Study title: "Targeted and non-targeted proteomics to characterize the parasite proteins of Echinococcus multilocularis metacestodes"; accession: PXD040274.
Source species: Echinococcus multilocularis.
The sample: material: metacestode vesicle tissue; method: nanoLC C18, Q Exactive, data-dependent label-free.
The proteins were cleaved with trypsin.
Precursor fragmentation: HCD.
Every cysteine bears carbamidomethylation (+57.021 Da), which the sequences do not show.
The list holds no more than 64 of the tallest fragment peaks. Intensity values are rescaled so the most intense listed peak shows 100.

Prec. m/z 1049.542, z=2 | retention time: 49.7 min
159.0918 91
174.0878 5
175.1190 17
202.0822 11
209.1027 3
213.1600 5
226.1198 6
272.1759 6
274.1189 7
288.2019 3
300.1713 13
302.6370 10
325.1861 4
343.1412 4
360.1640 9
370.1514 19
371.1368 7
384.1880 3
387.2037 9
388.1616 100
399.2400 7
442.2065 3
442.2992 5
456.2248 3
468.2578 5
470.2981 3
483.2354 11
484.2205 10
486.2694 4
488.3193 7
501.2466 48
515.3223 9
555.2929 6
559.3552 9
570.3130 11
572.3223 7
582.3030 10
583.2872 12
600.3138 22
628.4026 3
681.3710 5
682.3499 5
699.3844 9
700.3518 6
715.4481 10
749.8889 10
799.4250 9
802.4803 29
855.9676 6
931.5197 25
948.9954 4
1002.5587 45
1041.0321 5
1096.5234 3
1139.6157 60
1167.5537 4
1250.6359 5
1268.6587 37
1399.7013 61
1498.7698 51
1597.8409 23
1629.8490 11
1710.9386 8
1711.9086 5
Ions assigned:
b3: 388.1616
imm(W): 159.0918
y13: 1399.7013
y11: 1139.6157
y14: 1498.7698
b4: 501.2466
y10: 1002.5587
y12: 1268.6587
y8: 802.4803
y9: 931.5197
y15: 1597.8409
b5: 600.3138
b3-H2O: 370.1514
y1: 175.1190
WL internal: 300.1713
b5-NH3: 583.2872
b2: 202.0822
y11^2: 570.3130
b4-H2O: 483.2354
y14^2: 749.8889
y7: 715.4481
b5-H2O: 582.3030
b4-NH3: 484.2205
SWL internal: 387.2037
y5: 559.3552
a3: 360.1640
y15^2: 799.4250
b6: 699.3844
y16: 1710.9386
WLV internal: 399.2400
a5: 572.3223
SW internal: 274.1189
b3-NH3: 371.1368
y4: 488.3193
WL-CO internal: 272.1759
y13^2: 700.3518
y16^2: 855.9676
precursor-NH3^2: 1041.0321
b6-NH3: 682.3499
LV internal: 213.1600
b6-H2O: 681.3710
a2: 174.0878
y17^2: 948.9954
SWLV internal: 486.2694
b10: 1167.5537
y2: 288.2019
HA internal: 209.1027
b9: 1096.5234
Interpretation: NSWLVVMEHAESGVASLLR (confidence 0.99)
Theoretical neutral mass: 2097.0677 Da
Explained intensity: 91%
Protein's organism: Echinococcus multilocularis
Neutral mass: 2097.069 Da
Stretches of unproven order: N1-S2, G13-V14, S16-L17